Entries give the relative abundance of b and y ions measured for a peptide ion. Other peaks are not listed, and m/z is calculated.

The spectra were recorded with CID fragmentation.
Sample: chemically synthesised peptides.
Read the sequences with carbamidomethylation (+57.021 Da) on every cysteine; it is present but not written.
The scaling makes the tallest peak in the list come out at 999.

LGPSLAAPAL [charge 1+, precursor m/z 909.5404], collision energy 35
BEGIN PEAKS
[268.166, 4] "b3+"
[300.192, 37] "y3+"
[355.198, 17] "b4+"
[371.229, 76] "y4+"
[442.266, 34] "y5+"
[468.282, 53] "b5+"
[539.319, 128] "b6+"
[555.350, 23] "y6+"
[610.356, 999] "b7+"
[642.382, 3] "y7+"
[707.409, 59] "b8+"
[739.435, 167] "y8+"
[778.446, 285] "b9+"
[796.456, 31] "y9+"
END PEAKS

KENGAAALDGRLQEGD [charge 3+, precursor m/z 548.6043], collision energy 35
BEGIN PEAKS
[191.066, 103] "y2+"
[215.108, 13] "b4++"
[258.145, 45] "b2+"
[286.145, 15] "b6++"
[320.109, 158] "y3+"
[321.664, 48] "b7++"
[359.180, 13] "y6++"
[372.188, 38] "b3+"
[378.206, 142] "b8++"
[387.691, 48] "y7++"
[429.209, 34] "b4+"
[435.719, 147] "b9++"
[445.204, 68] "y8++"
[448.167, 110] "y4+"
[464.230, 43] "b10++"
[500.246, 69] "b5+"
[501.746, 253] "y9++"
[537.265, 248] "y10++"
[542.281, 388] "b11++"
[561.251, 53] "y5+"
[571.283, 80] "b6+"
[598.823, 331] "b12++"
[608.302, 24] "y12++"
[642.321, 187] "b7+"
[662.852, 829] "b13++"
[693.834, 67] "y14++"
[717.353, 54] "y6+"
[727.373, 999] "b14++"
[755.405, 369] "b8+"
[755.884, 369] "b15++"
[758.355, 132] "y15++"
[774.374, 95] "y7+"
[870.432, 48] "b9+"
[889.401, 122] "y8+"
[927.453, 12] "b10+"
[1002.485, 26] "y9+"
[1073.522, 1] "y10+"
[1144.559, 1] "y11+"
END PEAKS

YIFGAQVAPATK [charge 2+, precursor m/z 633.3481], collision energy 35
BEGIN PEAKS
[248.160, 20] "y2+"
[277.155, 186] "b2+"
[319.198, 12] "y3+"
[393.229, 6] "y8++"
[416.250, 999] "y4+"
[424.223, 71] "b3+"
[481.245, 25] "b4+"
[487.287, 439] "y5+"
[495.274, 700] "y10++"
[552.282, 154] "b5+"
[586.356, 218] "y6+"
[680.340, 120] "b6+"
[714.414, 277] "y7+"
[779.409, 322] "b7+"
[785.452, 91] "y8+"
[842.473, 320] "y9+"
[850.446, 806] "b8+"
[947.499, 21] "b9+"
[989.541, 717] "y10+"
[1018.536, 34] "b10+"
[1102.625, 14] "y11+"
[1119.583, 71] "b11+"
END PEAKS

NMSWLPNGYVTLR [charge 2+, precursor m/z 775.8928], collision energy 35
BEGIN PEAKS
[246.091, 27] "b2+"
[288.203, 8] "y2+"
[333.123, 22] "b3+"
[389.251, 26] "y3+"
[460.253, 12] "y8++"
[488.319, 28] "y4+"
[516.795, 15] "y9++"
[519.202, 35] "b4+"
[609.835, 15] "y10++"
[632.286, 287] "b5+"
[651.382, 13] "y5+"
[653.351, 61] "y11++"
[708.404, 29] "y6+"
[718.871, 42] "y12++"
[729.339, 16] "b6+"
[822.447, 18] "y7+"
[843.382, 7] "b7+"
[919.500, 999] "y8+"
[1032.584, 283] "y9+"
[1063.467, 15] "b9+"
[1162.535, 30] "b10+"
[1218.663, 106] "y10+"
[1263.583, 3] "b11+"
[1305.695, 101] "y11+"
[1376.667, 16] "b12+"
[1436.735, 1] "y12+"
END PEAKS